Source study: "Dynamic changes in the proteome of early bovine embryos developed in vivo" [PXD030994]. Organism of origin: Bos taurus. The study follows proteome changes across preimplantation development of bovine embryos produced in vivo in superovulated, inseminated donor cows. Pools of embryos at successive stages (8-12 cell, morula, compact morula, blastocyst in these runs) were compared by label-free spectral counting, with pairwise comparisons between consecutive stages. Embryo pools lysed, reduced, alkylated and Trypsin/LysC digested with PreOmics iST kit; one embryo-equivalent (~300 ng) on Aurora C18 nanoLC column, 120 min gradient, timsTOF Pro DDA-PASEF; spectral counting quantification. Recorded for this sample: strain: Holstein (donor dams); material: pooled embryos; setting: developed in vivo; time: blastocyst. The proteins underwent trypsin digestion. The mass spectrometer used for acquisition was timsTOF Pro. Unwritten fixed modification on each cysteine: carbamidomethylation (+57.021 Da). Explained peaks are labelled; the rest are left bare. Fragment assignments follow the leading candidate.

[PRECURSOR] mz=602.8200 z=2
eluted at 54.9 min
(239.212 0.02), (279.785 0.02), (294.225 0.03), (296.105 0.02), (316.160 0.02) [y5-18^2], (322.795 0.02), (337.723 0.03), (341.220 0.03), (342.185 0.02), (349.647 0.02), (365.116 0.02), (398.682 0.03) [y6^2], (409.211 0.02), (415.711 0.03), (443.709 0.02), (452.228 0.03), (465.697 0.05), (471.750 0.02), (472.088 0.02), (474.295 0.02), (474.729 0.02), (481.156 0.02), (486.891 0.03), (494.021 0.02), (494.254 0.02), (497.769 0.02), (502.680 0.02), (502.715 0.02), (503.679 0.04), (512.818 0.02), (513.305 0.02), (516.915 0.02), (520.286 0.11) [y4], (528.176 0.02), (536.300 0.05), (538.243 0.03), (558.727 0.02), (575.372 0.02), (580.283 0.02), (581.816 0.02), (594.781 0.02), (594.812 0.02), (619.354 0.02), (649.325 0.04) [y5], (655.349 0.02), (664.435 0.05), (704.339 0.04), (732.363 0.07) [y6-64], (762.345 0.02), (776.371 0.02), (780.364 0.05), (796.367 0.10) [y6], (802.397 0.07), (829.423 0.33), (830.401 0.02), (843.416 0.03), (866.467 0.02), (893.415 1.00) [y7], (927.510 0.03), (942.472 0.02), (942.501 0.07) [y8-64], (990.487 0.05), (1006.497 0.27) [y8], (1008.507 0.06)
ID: VVLPM[Oxidation]EMTIR
Confidence: very strong
Mods: oxidation on M5
Chemical formula: C52H93N13O15S2
Precursor error: -8.4 ppm
Explained intensity: 49%
Residues whose order the peaks leave open: M7-R10